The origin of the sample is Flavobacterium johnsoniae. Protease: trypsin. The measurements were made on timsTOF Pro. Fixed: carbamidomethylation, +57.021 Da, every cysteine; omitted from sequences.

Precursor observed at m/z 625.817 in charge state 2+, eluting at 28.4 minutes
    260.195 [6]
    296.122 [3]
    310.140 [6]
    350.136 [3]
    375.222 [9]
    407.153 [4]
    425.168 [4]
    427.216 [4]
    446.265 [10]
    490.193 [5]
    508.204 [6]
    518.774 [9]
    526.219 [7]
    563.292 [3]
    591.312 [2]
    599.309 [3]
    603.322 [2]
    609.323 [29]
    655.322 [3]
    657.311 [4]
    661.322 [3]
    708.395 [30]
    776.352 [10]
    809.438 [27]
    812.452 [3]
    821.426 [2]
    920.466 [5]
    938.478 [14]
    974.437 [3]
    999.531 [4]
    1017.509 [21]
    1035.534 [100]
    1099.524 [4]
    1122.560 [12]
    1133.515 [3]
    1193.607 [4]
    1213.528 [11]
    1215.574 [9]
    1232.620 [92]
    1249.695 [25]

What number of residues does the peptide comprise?
Its length is 11 residues.

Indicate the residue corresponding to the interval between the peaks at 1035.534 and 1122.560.
Observed difference: 87.026. Matching residue: serine (S). Residue mass: 87.032.

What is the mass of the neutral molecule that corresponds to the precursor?
Neutral mass: 1249.619 Da; formula: (m/z − 1.00728) × 2.

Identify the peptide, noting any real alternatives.
QSPETVYADLK
Probability correct: 0.99

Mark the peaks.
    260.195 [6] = y2
    296.122 [3] = b3-NH3
    310.140 [6] = ?
    350.136 [3] = internal YAD
    375.222 [9] = y3
    407.153 [4] = ?
    425.168 [4] = b4-NH3
    427.216 [4] = internal PETV
    446.265 [10] = y4
    490.193 [5] = ?
    508.204 [6] = ?
    518.774 [9] = ?
    526.219 [7] = b5-NH3
    563.292 [3] = ?
    591.312 [2] = y5-H2O
    599.309 [3] = ?
    603.322 [2] = ?
    609.323 [29] = y5
    655.322 [3] = ?
    657.311 [4] = ?
    661.322 [3] = internal PETVYA
    708.395 [30] = y6
    776.352 [10] = ?
    809.438 [27] = y7
    812.452 [3] = ?
    821.426 [2] = ?
    920.466 [5] = y8-H2O
    938.478 [14] = y8
    974.437 [3] = ?
    999.531 [4] = ?
    1017.509 [21] = y9-H2O
    1035.534 [100] = y9
    1099.524 [4] = ?
    1122.560 [12] = y10
    1133.515 [3] = ?
    1193.607 [4] = ?
    1213.528 [11] = ?
    1215.574 [9] = ?
    1232.620 [92] = ?
    1249.695 [25] = ?